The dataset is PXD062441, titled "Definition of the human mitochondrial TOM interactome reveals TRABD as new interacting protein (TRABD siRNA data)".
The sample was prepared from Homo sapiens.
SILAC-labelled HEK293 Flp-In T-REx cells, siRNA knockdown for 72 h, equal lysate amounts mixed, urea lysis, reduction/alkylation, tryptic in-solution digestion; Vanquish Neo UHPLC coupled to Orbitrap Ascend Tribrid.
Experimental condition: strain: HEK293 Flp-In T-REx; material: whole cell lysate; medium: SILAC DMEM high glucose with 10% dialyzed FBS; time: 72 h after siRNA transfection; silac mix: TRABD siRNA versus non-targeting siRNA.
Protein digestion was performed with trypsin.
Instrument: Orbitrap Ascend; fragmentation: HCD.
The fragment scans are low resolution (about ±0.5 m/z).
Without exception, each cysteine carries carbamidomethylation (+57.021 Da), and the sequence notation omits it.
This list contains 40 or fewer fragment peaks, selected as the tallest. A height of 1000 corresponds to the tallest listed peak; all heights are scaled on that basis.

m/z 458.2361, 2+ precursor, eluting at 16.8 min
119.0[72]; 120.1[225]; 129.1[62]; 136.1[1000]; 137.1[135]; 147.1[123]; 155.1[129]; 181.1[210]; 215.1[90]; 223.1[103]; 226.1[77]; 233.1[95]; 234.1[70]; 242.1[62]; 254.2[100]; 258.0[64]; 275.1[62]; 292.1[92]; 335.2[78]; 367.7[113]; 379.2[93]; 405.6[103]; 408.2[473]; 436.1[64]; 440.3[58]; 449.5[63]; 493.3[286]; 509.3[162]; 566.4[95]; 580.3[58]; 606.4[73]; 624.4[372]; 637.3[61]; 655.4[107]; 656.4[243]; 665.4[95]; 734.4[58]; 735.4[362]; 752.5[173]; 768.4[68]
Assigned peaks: 155.1: y1 +K[Label:13C(6)15N(2)]; 254.2: y2 +V; 408.2: y4 +PG; 509.3: y5 +T; 624.4: y6 +D; 752.5: y7 +Q; 292.1: b2 +YQ; 606.4: y6-H2O; 734.4: y7-H2O; 735.4: y7-NH3; 367.7: y7-H2O^2; 275.1: b2-NH3; 379.2: a3
Suggested sequence: YQDTPGVK[Label:13C(6)15N(2)]
Match confidence: 99%
Chemical formula: C34[13C]6H62N8[15N]2O14; Error: -1.4 ppm; Cleavages seen: 6 of 7; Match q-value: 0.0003; Precursor neutral mass: 914.458 Da; Order not shown by the fragments: P5-G6